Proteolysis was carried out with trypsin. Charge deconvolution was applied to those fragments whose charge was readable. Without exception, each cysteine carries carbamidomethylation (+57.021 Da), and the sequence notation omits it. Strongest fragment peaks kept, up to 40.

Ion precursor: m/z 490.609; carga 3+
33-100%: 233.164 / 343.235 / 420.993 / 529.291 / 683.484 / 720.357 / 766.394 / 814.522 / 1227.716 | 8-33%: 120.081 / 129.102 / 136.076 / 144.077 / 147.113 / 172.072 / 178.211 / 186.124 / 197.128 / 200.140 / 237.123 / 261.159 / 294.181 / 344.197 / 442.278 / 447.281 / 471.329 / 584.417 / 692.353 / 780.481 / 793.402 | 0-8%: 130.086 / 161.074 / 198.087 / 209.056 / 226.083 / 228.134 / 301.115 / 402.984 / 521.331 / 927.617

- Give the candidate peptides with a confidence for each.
  NGAGENIMVIKPVK (99%)

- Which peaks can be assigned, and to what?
  y1 147.113; y3 343.235; y4 471.329; y5 584.417; y6 683.484; y7 814.522; y8 927.617; y9 2+ 521.331; y11 1227.716; b2 172.072; y1-H2O 129.102; y1-NH3 130.086; b3-NH3 226.083; a2 144.077; int. PV 197.128; int. NI-CO 200.140; int. NI 228.134; int. GEN 301.115

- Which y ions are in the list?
  y1, y3, y4, y5, y6, y7, y8, y9 and y11.

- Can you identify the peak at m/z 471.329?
  m/z 471.329 is y4: the last 4 residues (KPVK), charge 1+.

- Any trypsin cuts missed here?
  It has none.